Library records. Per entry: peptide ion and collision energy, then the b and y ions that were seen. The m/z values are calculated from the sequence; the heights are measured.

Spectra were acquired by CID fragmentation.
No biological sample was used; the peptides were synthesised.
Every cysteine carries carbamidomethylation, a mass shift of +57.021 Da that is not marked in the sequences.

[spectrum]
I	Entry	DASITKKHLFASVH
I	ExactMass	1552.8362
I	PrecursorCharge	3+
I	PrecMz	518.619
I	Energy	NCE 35
ProductMz	RelativeIntensity [%]	annotation
156.077	22	y1
187.071	14	b2
207.111	1	y4²⁺
255.145	4	y2
274.103	15	b3
280.645	1	y5²⁺
337.187	6	y6²⁺
342.177	7	y3
387.187	7	b4
405.716	55	y7²⁺
413.214	23	y4
441.246	14	b8²⁺
469.764	10	y8²⁺
488.235	8	b5
497.788	40	b9²⁺
533.811	10	y9²⁺
560.283	54	y5
571.322	8	b10²⁺
606.840	20	b11²⁺
616.330	4	b6
640.877	51	y11²⁺
650.356	6	b12²⁺
673.367	33	y6
684.393	66	y12²⁺
699.891	100	b13²⁺
719.912	2	y13²⁺
744.425	20	b7
810.426	12	y7
881.484	3	b8
938.521	6	y8
994.568	3	b9
1066.616	1	y9
1141.636	1	b10
1167.663	1	y10
1212.674	3	b11

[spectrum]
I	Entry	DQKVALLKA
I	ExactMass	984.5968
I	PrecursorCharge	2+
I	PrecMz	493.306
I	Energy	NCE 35
ProductMz	RelativeIntensity [%]	annotation
218.150	8	y2
236.132	1	b4²⁺
244.093	6	b2
258.181	1	y5²⁺
307.715	1	y6²⁺
328.192	1	b6²⁺
331.234	4	y3
371.763	5	y7²⁺
372.188	5	b3
435.792	100	y8²⁺
444.318	4	y4
448.782	12	b8²⁺
471.256	7	b4
515.355	12	y5
542.293	4	b5
614.424	20	y6
655.377	7	b6
742.519	17	y7
768.461	28	b7
870.577	1	y8
896.556	1	b8

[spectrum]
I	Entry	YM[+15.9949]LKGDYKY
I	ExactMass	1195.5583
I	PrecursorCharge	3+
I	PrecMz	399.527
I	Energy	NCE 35
ProductMz	RelativeIntensity [%]	annotation
182.081	20	y1
237.123	1	y3²⁺
276.646	3	b4²⁺
305.157	1	b5²⁺
310.176	8	y2
311.106	13	b2
323.148	2	y5²⁺
362.670	8	b6²⁺
387.195	13	y6²⁺
424.190	4	b3
443.737	58	y7²⁺
444.202	23	b7²⁺
473.239	15	y3
508.250	7	b8²⁺
517.255	100	y8²⁺
552.285	1	b4
588.266	2	y4
609.307	1	b5
645.288	10	y5
724.333	7	b6
773.383	1	y6
886.467	1	y7
887.397	2	b7
1015.492	1	b8

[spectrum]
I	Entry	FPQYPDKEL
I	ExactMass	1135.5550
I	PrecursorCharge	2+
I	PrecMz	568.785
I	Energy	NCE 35
ProductMz	RelativeIntensity [%]	annotation
245.128	12	b2
261.145	4	y2
301.163	16	y5²⁺
373.187	17	b3
389.239	23	y3
438.716	4	b7²⁺
446.724	8	y7²⁺
495.251	100	y8²⁺
503.237	63	b8²⁺
504.266	21	y4
536.250	52	b4
601.319	83	y5
633.303	5	b5
748.330	18	b6
764.383	49	y6
876.425	44	b7
892.441	21	y7
989.494	6	y8
1005.468	15	b8

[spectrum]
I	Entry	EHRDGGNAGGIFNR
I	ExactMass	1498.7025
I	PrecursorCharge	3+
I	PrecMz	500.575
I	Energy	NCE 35
ProductMz	RelativeIntensity [%]	annotation
145.085	1	y2²⁺
175.119	5	y1
212.109	1	b3²⁺
218.619	1	y3²⁺
267.109	3	b2
275.161	7	y4²⁺
289.162	7	y2
298.133	1	b5²⁺
303.672	3	y5²⁺
332.182	7	y6²⁺
367.701	4	y7²⁺
383.665	12	b7²⁺
419.184	46	b8²⁺
423.210	2	b3
424.722	6	y8²⁺
436.230	100	y3
447.694	20	b9²⁺
453.233	3	y9²⁺
476.205	16	b10²⁺
481.744	9	y10²⁺
532.747	21	b11²⁺
538.237	1	b4
539.257	1	y11²⁺
549.314	17	y4
595.258	1	b5
606.281	49	b12²⁺
606.336	49	y5
617.308	22	y12²⁺
652.280	2	b6
663.303	98	b13²⁺
663.357	98	y6
685.837	2	y13²⁺
734.394	13	y7
766.323	3	b7
837.360	1	b8
848.437	1	y8
894.381	1	b9
905.459	1	y9
951.403	2	b10
962.480	1	y10
1064.487	1	b11
1077.507	1	y11

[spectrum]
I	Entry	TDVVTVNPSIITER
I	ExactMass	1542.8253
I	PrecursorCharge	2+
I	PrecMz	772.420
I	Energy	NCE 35
ProductMz	RelativeIntensity [%]	annotation
217.082	1	b2
304.162	1	y2
316.150	8	b3
405.209	8	y3
408.235	1	y7²⁺
415.219	10	b4
465.256	1	y8²⁺
516.266	10	b5
518.293	16	y4
565.314	2	y10²⁺
614.848	5	y11²⁺
615.335	25	b6
631.377	3	y5
664.383	8	y12²⁺
718.409	4	y6
721.896	1	y13²⁺
729.378	18	b7
815.462	72	y7
826.430	3	b8
913.463	1	b9
929.505	100	y8
1026.547	5	b10
1028.573	25	y9
1129.621	43	y10
1139.631	7	b11
1228.690	9	y11
1240.678	3	b12
1327.758	1	y12
1369.721	1	b13
1442.785	1	y13